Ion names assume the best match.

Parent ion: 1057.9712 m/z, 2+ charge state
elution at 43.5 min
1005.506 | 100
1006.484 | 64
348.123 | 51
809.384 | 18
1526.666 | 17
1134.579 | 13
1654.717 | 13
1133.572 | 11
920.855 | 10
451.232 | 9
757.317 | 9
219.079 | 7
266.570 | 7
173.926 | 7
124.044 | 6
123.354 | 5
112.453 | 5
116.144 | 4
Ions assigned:
  219.079 b2
  348.123 b3
  451.232 y3
  809.384 y6
  1005.506 y8
  1133.572 y9
  1134.579 y9 13C
  1526.666 y12
  1654.717 y13
Peptide candidates:
  SMEIQDDYQPVTQEEFR 0.99
Mods: none | Elemental formula: C90H135N23O34S | Theoretical neutral mass: 2113.9262 Da | Precursor mass error: +0.8 ppm | From protein: Polycystin-2-like protein 2 (PKD2L2, Q9NZM6) | Residues: 578-594 | Observed mass: 2113.928 Da | Order taken from the database: S1-M2, D6-Y8, P10-V11, T12-E14, E15-R17

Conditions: The sample material stems from Homo sapiens. The fragmentation method was HCD.